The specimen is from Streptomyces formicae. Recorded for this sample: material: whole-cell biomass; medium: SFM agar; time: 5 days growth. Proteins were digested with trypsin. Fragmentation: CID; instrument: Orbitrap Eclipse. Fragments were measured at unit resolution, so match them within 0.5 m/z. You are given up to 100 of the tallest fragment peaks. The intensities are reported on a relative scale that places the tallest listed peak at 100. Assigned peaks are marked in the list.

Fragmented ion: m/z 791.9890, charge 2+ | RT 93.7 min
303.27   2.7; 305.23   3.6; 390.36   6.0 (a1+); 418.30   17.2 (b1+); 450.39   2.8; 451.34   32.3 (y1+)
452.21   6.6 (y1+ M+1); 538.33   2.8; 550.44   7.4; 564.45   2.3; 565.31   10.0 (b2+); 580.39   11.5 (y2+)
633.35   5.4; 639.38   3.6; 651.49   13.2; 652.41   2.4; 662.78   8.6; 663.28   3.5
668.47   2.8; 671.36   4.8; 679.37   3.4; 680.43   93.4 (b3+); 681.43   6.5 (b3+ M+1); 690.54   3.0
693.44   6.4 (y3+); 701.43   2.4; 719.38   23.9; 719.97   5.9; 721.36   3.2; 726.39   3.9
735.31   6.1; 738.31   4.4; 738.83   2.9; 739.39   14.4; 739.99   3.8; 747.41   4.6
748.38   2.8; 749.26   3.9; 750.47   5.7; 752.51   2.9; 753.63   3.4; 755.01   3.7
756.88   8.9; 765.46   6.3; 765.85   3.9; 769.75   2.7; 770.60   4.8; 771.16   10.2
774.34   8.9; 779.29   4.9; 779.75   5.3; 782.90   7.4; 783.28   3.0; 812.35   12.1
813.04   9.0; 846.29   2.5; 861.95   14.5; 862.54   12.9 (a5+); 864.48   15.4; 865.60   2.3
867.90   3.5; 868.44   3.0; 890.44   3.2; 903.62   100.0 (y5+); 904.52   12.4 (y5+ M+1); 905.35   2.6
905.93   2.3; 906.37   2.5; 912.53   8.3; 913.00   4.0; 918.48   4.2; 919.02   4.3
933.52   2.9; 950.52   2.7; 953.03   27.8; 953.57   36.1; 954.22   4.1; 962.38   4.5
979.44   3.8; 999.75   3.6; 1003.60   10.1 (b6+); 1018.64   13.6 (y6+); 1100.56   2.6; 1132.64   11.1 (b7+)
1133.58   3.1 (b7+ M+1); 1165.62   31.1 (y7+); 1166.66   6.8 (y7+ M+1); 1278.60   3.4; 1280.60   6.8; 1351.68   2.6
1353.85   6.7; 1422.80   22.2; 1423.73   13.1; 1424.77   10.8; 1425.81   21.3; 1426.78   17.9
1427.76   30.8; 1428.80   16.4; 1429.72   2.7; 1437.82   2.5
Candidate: [+304.2071]-LFDPLIEK[+304.2071]
Assignment confidence: 99%
PTMs: a TMTpro tag on the N-terminus and a TMTpro tag on K8
Elemental formula: C63[13C]14H125N11[15N]4O19
Explained intensity: 40%
Cleavages seen: 6 of 7
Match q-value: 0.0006
Source protein: Ribonuclease 3 (rnc, A0A291QGE3)
Location: 162-169
Taxon: Streptomyces formicae
Measured neutral mass: 1581.963 Da